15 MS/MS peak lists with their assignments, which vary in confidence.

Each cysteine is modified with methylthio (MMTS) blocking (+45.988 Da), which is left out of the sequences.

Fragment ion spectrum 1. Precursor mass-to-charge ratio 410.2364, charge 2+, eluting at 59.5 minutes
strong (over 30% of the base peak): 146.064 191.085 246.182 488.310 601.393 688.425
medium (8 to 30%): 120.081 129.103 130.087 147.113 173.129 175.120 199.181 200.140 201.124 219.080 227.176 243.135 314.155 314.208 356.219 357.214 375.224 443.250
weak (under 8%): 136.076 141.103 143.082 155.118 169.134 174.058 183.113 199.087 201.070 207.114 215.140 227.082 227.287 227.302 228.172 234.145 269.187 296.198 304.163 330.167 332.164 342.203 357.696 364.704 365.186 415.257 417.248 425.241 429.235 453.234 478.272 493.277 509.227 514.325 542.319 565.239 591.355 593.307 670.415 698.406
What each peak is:
  147.113 y1 +K
  246.182 y2 +V
  375.224 y3 +E
  488.310 y4 +I
  601.393 y5 +L
  688.425 y6 +S
  219.080 b2 +MS
  332.164 b3 +L
  129.103 y1-18
  130.087 y1-17
  228.172 y2-18
  357.214 y3-18
  670.415 y6-18
  201.070 b2-18
  314.155 b3-18
  191.085 a2
  173.129 internal SL-28
  183.113 internal SL-18
  199.181 internal LI-28
  201.124 internal SL
  215.140 internal IE-28
  227.176 internal LI
  243.135 internal IE
  296.198 internal SLI-18
  314.208 internal SLI
  342.203 internal IEV
  356.219 internal LIE
  443.250 internal SLIE
Putative peptide: MSLIEVK
Confidence in the match: likely, 70%
Lower-ranked matches: MSLLEVK, long shot, 25%
These differ only by I and L, which have the same mass.

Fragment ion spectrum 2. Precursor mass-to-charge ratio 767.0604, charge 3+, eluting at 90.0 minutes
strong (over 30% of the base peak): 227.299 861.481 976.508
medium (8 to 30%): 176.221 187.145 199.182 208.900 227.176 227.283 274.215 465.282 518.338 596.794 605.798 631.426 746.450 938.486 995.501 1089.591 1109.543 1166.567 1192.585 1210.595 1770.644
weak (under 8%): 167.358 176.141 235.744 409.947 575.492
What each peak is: no assignments
Putative peptide: no reliable match

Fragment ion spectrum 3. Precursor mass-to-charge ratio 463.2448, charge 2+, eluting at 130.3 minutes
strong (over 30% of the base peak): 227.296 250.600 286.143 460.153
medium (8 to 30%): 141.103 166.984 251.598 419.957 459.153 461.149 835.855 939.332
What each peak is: no assignments
Putative peptide: none found

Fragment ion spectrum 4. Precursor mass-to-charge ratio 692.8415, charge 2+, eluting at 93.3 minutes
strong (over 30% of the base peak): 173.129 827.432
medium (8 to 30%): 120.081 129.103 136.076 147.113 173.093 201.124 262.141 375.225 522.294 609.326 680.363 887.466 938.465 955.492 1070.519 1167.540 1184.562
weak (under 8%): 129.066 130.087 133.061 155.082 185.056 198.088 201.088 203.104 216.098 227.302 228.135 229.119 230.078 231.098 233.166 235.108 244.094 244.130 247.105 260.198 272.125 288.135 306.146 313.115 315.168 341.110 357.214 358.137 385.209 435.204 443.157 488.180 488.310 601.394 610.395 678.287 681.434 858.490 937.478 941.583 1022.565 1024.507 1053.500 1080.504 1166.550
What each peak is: no assignments
Putative peptide: no reliable match

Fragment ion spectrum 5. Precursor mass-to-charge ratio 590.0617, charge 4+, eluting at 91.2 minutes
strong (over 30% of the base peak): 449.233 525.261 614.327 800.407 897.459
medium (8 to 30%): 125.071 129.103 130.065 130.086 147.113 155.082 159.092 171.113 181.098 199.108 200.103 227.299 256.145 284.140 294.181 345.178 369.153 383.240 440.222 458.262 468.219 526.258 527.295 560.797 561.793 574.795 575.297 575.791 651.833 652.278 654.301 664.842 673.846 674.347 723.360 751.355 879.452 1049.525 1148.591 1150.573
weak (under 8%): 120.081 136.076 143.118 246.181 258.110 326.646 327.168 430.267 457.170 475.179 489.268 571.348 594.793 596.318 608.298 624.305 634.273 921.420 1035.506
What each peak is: no assignments
Putative peptide: unassigned

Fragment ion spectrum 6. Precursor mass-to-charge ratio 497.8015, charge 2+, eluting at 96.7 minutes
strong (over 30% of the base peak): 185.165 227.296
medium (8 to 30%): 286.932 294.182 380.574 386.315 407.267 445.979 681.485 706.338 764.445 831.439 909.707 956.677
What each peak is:
  294.182 y2 +FK
  407.267 y3 +L
  764.445 y6-18
  185.165 a2
Putative peptide: VIEFVLFK
Confidence in the match: toss-up, 60%

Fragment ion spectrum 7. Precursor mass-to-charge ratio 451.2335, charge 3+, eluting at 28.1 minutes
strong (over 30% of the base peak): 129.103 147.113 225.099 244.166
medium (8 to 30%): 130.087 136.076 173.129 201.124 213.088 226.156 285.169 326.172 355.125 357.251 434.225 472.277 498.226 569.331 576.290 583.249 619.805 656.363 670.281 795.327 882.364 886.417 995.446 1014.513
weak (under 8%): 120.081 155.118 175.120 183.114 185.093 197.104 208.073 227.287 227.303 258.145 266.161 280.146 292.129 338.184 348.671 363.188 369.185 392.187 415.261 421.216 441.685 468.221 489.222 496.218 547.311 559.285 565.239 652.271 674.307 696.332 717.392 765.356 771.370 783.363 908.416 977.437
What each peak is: no assignments
Putative peptide: no reliable match

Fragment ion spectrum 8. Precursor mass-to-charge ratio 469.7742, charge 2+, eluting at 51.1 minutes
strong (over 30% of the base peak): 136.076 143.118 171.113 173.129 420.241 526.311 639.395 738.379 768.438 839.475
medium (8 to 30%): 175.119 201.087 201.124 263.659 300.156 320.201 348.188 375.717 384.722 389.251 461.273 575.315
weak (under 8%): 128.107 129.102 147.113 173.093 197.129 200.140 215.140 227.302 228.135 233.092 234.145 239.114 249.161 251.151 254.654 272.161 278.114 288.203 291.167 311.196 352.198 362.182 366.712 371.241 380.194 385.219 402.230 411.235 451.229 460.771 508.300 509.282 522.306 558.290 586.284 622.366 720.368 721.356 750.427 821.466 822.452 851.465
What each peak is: no assignments
Putative peptide: none found

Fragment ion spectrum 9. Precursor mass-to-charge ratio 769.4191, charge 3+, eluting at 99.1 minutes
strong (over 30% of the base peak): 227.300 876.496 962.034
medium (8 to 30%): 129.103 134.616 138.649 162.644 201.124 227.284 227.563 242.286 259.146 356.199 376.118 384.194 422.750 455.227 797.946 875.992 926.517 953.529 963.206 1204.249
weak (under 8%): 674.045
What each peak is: no assignments
Putative peptide: no reliable match

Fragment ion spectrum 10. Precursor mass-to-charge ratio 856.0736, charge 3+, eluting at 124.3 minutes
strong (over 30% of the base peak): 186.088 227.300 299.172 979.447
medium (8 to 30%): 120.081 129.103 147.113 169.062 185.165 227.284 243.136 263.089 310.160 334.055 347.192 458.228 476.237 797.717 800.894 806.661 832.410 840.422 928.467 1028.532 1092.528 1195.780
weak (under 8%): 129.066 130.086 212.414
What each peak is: no assignments
Putative peptide: not identified

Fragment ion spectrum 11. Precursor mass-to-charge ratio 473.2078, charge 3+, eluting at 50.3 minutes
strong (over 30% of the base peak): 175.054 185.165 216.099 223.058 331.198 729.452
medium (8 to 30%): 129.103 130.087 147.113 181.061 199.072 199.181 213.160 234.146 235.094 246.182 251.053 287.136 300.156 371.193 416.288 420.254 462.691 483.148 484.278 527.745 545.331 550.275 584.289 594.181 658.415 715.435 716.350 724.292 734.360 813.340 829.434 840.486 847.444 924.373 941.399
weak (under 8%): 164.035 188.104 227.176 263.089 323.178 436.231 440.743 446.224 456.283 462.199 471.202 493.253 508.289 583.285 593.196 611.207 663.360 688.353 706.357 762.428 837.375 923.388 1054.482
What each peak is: no assignments
Putative peptide: unassigned

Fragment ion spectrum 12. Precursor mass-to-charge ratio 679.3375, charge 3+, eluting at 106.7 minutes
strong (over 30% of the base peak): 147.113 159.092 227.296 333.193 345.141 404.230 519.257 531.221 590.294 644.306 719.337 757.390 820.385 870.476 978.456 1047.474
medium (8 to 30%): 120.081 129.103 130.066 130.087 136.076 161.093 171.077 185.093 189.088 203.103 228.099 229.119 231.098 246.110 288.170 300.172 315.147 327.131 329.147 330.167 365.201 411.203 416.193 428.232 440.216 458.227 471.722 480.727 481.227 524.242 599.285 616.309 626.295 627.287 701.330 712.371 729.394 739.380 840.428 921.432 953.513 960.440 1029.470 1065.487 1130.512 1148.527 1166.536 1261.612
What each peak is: no assignments
Putative peptide: no peptide assigned

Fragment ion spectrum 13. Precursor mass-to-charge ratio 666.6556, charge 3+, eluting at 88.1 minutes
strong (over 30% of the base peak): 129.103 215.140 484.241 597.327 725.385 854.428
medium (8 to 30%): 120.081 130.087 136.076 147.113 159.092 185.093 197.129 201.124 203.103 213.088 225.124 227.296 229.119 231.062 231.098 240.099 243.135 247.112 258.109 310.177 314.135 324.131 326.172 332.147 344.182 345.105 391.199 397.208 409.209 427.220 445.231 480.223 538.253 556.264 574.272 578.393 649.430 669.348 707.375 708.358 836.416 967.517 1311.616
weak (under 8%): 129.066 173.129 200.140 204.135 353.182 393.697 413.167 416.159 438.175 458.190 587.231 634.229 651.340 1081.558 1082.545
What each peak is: no assignments
Putative peptide: unassigned

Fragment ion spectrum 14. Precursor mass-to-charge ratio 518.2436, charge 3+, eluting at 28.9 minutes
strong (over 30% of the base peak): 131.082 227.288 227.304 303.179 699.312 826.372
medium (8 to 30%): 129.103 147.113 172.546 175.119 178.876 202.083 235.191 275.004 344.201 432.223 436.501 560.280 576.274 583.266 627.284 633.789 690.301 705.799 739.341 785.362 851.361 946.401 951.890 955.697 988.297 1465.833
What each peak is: no assignments
Putative peptide: no peptide assigned

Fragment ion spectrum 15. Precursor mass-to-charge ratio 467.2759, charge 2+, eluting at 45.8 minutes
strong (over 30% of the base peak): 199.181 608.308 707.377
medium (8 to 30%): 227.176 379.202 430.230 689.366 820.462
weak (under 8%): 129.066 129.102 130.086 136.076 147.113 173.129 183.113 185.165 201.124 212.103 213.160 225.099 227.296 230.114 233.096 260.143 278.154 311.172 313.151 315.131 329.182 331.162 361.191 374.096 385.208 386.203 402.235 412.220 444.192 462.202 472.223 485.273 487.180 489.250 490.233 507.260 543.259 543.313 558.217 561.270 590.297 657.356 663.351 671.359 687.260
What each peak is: no assignments
Putative peptide: none found

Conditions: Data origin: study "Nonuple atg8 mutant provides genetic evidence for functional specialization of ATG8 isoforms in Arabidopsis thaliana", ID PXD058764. Biological source: Arabidopsis thaliana. Seedlings in ½ MS or nitrogen-free ½ MS overnight, 50 µM biotin 1 h; streptavidin pull-down, on-bead trypsin digestion; nanoLC C18 120 min gradient, Orbitrap Exploris 480 DDA with FAIMS (CV −45/−60/−75 V). The sample: strain: Col-0; material: seedlings, 7-day-old; extract: streptavidin pull-down of biotinylated proteins, on-bead trypsin digest. Proteolysis: trypsin. The spectra come from Orbitrap Exploris 480, and fragmentation was by HCD.